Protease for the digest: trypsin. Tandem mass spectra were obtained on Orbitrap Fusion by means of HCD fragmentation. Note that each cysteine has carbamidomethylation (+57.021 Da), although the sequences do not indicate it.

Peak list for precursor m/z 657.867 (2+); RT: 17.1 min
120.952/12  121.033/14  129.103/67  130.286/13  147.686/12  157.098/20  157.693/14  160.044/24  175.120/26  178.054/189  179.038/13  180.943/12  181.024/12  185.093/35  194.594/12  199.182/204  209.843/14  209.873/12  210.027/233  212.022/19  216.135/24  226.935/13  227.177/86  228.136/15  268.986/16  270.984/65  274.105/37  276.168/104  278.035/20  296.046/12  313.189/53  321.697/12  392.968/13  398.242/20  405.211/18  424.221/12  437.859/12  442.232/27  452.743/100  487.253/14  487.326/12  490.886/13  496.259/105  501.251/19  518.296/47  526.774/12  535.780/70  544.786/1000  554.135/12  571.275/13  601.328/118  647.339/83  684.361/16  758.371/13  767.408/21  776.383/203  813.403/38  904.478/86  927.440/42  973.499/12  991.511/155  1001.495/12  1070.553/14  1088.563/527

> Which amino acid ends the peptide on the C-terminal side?
Arginine, R.

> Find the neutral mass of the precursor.
That works out to 1313.719 Da: (m/z − 1.00728) × 2.

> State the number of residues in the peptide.
11 amino acid residues.

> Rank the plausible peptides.
ILPSKEEIETR
Est. probability: 99%

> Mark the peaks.
y1 at 175.120 | y2 at 276.168 | y3 at 405.211 | y4 at 518.296 | y5 at 647.339 | y6 at 776.383 | y7 at 904.478 | y7^2+ at 452.743 | y8 at 991.511 | y8^2+ at 496.259 | y9 at 1088.563 | y9^2+ at 544.786 | y10^2+ at 601.328 | b2 at 227.177 | y6-H2O at 758.371 | y8-H2O at 973.499 | y8-H2O^2+ at 487.253 | y9-H2O at 1070.553 | y9-H2O^2+ at 535.780 | a2 at 199.182 | internal PS-CO at 157.098 | internal PS at 185.093 | internal SK at 216.135 | internal PSK at 313.189 | internal PSKE at 442.232 | internal PSKEE at 571.275 | internal PSKEEI at 684.361

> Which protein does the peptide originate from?
Poly(Hydroxyalcanoate) granule associated protein (Phasin) (KsCSTR_33050, Q1Q4I8, Kuenenia stuttgartiensis), residues 53 to 63.

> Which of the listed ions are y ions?
y1, y2, y3, y4, y5, y6, y7, y8, y9 and y10.